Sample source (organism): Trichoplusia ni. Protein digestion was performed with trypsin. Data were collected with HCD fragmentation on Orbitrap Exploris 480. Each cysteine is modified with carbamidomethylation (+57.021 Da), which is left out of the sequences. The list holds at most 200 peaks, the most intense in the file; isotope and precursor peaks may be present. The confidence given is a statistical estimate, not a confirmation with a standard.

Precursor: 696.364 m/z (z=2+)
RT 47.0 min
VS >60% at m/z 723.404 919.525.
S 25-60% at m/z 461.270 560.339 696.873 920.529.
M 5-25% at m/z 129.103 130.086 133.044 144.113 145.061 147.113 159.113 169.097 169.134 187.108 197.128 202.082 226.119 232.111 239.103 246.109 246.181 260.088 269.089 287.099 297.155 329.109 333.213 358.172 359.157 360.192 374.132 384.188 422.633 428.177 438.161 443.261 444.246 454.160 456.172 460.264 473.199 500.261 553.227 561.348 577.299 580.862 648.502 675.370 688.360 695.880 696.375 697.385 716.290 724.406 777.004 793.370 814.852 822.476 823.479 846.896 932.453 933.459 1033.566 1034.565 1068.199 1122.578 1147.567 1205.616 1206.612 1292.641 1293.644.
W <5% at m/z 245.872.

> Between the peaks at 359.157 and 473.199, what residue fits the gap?
That is a gap of 114.042, so it matches asparagine (N) (residue mass 114.043).

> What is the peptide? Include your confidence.
VSGDNPVYVQSVK
ID confidence: 99%

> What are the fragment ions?
y1	147.11
y2	246.18
y3	333.21
y4	461.27
y5	560.34
y6	723.40
y7	822.48
y8	919.53
y8^2	460.26
y9	1033.57
y11	1205.62
y12	1292.64
b2	187.11
b4	359.16
b5	473.20
y1-H2O	129.10
y1-NH3	130.09
y4-H2O	443.26
y4-NH3	444.25
b2-H2O	169.10
b3-H2O	226.12
b5-NH3	456.17
b6-NH3	553.23
a2	159.11
int. SG	145.06
int. PV-CO	169.13
int. PV	197.13
int. SGD	260.09
int. GDN	287.10
int. PVY	360.19
int. SGDN	374.13
y5 iso1	561.35
y6 iso1	724.41
y7 iso1	823.48
y8 iso1	920.53
y9 iso1	1034.57
y11 iso1	1206.61
y12 iso1	1293.64

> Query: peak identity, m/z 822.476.
Ion: y7. m/z: 822.476. Corresponds to the last 7 residues (VYVQSVK), charge 1+.

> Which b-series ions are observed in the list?
b2, b4 and b5.

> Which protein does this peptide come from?
Uncharacterized protein LOC113505691 isoform X1 (LOC113505691, A0A7E5WUS7), residues 29 to 41.